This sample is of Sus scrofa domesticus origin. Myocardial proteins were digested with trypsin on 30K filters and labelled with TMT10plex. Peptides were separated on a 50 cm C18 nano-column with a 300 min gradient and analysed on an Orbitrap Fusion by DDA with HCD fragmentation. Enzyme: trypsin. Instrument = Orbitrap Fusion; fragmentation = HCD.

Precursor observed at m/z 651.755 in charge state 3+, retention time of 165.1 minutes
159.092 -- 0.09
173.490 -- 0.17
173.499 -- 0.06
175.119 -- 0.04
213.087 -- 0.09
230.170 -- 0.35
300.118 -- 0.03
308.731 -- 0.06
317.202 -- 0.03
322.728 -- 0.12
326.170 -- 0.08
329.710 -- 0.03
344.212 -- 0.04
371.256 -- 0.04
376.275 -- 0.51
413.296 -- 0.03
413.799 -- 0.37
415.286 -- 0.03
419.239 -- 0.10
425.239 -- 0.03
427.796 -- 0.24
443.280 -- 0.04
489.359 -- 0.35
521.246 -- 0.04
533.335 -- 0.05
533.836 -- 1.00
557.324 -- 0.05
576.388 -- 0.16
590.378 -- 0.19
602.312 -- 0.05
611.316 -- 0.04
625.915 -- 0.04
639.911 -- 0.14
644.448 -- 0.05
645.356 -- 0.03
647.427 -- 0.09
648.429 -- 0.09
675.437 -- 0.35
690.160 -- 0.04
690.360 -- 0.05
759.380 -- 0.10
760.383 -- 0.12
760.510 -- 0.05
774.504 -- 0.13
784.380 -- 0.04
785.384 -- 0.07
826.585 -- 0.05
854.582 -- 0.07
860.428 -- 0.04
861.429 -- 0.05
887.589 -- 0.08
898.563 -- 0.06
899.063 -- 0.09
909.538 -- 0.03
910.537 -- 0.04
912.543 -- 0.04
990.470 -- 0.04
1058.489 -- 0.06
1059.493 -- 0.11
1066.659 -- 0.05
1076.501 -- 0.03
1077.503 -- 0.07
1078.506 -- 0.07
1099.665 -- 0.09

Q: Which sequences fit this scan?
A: [TMT6plex]-GK[TMT6plex]PIPDIVWLK[TMT6plex]
Confidence: 99%

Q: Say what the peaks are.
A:
376.275: y1
489.359: y2
675.437: y3
774.504: y4
887.589: y5
1099.665: y7
644.448: b2
322.728: b2^2+
371.256: b3^2+
854.582: b4
427.796: b4^2+
1066.659: b6
533.836: b6^2+
590.378: b7^2+
639.911: b8^2+
329.710: y3-NH3^2+
826.585: a4
213.087: internal-PD
326.170: internal-IPD
425.239: internal-PDIV
611.316: internal-PDIVW
159.092: immonium W
230.170: whole tag
Likely co-fragmented peptide: [TMT6plex]-NVNSDTESILASLK[TMT6plex] (3+, m/z 650.37): b2 443.280, b3 557.324, y3 576.388, y4 647.427, b5 759.380, y5 760.510, b6 860.428, b8 1076.501